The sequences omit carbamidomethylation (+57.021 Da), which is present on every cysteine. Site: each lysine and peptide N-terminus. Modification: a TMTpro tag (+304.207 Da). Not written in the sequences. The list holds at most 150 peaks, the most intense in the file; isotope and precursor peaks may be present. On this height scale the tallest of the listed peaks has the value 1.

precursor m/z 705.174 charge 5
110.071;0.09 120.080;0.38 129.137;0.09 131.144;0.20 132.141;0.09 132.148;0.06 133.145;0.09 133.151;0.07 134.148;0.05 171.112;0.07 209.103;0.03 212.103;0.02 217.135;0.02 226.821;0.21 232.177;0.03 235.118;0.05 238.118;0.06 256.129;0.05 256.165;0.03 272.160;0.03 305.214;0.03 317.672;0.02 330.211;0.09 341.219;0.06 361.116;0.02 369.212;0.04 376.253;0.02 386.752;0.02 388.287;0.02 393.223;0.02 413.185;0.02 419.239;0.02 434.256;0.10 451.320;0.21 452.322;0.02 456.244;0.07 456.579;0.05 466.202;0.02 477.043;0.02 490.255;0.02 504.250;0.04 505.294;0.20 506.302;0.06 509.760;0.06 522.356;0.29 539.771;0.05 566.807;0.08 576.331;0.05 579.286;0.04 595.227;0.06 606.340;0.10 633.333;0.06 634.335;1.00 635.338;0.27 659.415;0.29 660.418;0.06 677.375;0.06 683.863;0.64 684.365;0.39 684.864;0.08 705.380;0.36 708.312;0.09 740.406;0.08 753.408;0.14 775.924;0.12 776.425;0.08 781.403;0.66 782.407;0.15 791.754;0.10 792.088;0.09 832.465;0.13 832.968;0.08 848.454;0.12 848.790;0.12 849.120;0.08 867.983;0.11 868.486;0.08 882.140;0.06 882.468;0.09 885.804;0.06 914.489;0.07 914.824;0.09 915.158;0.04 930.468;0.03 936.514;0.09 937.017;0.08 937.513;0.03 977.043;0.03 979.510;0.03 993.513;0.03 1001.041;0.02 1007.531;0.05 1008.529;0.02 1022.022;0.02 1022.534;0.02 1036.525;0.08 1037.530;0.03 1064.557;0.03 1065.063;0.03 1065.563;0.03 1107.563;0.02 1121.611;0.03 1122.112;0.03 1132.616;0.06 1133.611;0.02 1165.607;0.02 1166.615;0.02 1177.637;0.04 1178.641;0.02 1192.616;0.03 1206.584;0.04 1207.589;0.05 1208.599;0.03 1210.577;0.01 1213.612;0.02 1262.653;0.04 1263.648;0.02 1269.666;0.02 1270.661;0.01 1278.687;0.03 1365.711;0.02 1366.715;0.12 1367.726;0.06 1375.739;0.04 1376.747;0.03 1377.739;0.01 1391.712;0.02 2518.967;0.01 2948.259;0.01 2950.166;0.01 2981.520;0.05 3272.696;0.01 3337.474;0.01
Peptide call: EAEFPTGIMLEQHAIAIPHCEAIHAK
Match probability: 0.99
Modifications: only the fixed ones; Formula: C145[13C]14H251N37[15N]4O44S2
Fragment ions: 110.071 immonium H | 120.080 immonium F | 129.137 reporter | 131.144 reporter | 132.141 reporter | 132.148 reporter | 133.145 reporter | 133.151 reporter | 134.148 reporter | 171.112 GI internal | 209.103 HA internal | 235.118 PH internal | 238.118 PTG-H2O internal | 256.129 PTG internal | 256.165 AIA internal | 272.160 TGI internal | 305.214 tag ion | 330.211 y(3)(2+) | 361.116 CEA internal | 369.212 PTGI internal | 386.752 y(4)(2+) | 393.223 HAIA internal | 419.239 AIPH internal | 434.256 b(1) | 451.320 y(1) | 452.322 y(1) 13C | 456.244 y(9)(3+) | 456.579 y(9)(3+) 13C | 466.202 EQHA internal | 505.294 b(2) | 506.302 b(2) 13C | 522.356 y(2) | 566.807 y(7)(2+) | 595.227 PHCEA internal | 606.340 a(3) | 634.335 b(3) | 635.338 b(3) 13C | 659.415 y(3) | 660.418 y(3) 13C | 683.863 y(9)(2+) | 684.365 y(9)(2+) 13C | 684.864 y(9)(2+) 13C2 | 708.312 PHCEAI internal | 740.406 y(10)(2+) | 753.408 a(4) | 775.924 y(11)(2+) | 776.425 y(11)(2+) 13C | 781.403 b(4) | 782.407 b(4) 13C | 791.754 y(18)(3+) | 792.088 y(18)(3+) 13C | 832.465 y(12)(2+) | 832.968 y(12)(2+) 13C | 848.454 y(20)(3+) | 848.790 y(20)(3+) 13C | 849.120 y(20)(3+) 13C2 | 867.983 y(13)(2+) | 868.486 y(13)(2+) 13C | 882.140 y(21)(3+) | 882.468 y(21)(3+) 13C | 914.489 y(22)(3+) | 914.824 y(22)(3+) 13C | 915.158 y(22)(3+) 13C2 | 936.514 y(14)(2+) | 937.017 y(14)(2+) 13C | 937.513 y(14)(2+) 13C2 | 979.510 b(6) | 1008.529 a(7) | 1022.022 b(16)(2+) | 1036.525 b(7) | 1037.530 b(7) 13C | 1121.611 y(17)(2+) | 1122.112 y(17)(2+) 13C | 1132.616 y(7) | 1133.611 y(7) 13C | 1269.666 y(8) | 1270.661 y(8) 13C | 1366.715 y(9) | 1367.726 y(9) 13C

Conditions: Digestion of the proteins employed trypsin. The experiment used Orbitrap Fusion Lumos as its mass spectrometer.